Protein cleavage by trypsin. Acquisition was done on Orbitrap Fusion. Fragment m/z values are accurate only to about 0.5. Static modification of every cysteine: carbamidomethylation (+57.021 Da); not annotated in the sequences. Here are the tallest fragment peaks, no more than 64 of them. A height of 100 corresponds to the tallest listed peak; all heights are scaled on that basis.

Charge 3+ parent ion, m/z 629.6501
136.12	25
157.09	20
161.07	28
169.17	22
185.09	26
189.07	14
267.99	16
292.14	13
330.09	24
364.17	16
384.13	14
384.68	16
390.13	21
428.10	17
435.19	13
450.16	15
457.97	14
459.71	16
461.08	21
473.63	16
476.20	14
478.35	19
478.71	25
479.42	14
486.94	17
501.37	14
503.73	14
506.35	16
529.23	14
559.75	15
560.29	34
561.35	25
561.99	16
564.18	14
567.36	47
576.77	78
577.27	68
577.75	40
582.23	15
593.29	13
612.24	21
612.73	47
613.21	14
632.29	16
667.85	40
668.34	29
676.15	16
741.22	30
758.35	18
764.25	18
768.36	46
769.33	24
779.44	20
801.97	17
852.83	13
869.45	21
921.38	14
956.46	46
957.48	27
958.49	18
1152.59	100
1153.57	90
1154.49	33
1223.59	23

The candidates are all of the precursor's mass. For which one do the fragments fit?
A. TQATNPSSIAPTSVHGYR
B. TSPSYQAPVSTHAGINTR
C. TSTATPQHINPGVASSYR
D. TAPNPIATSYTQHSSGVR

B, namely TSPSYQAPVSTHAGINTR. Matched ions (b and y): 2 for A, 16 for B, 6 for C and 3 for D.

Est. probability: 99%
Peak labels: 1152.59 is y(11), 1153.57 is y(11) 13C, 576.77 is y(11)^2, 567.36 is y(16)^3, 612.73 is y(12)^2, 768.36 is y(7), 956.46 is y(9), 560.29 is y(5), 161.07 is a(2), 957.48 is y(9) 13C, 478.71 is y(9)^2, 136.12 is imm Y, 769.33 is y(7) 13C, 1223.59 is y(12), 869.45 is y(8), 390.13 is y(3), 157.09 is y(1)-H2O, 758.35 is y(14)^2, 384.68 is y(7)^2, 189.07 is b(2), 435.19 is y(8)^2